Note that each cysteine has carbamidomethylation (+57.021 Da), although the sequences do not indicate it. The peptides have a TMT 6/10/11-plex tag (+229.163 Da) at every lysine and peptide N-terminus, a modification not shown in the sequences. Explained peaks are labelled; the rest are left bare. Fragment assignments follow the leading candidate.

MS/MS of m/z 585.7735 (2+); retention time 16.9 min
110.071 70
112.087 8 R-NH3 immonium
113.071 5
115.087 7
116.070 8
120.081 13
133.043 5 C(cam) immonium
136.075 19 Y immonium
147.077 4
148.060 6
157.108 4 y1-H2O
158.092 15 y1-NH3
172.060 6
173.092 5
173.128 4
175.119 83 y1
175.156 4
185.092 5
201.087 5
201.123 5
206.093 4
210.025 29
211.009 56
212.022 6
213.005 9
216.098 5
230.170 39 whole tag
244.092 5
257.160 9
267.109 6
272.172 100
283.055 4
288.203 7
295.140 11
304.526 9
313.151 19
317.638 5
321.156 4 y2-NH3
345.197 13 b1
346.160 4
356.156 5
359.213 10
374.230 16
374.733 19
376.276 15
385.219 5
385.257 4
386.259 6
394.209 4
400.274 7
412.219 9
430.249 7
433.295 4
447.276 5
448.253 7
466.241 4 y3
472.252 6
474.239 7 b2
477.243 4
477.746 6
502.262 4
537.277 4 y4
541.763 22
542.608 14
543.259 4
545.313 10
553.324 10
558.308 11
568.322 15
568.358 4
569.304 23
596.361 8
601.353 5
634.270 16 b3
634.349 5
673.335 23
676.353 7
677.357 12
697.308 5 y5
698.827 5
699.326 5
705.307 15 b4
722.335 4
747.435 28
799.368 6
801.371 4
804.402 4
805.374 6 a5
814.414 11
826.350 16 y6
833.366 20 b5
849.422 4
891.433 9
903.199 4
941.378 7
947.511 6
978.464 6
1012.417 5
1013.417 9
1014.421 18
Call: DECAQYR [0.99]
Precursor error: -1.2 ppm; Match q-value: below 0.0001; Species: Mus musculus; Observed mass: 1169.532 Da

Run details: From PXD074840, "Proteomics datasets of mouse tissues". Sample organism: Mus musculus. Digestion of the proteins employed trypsin. Note that the data were acquired on Orbitrap Exploris 240 with HCD fragmentation.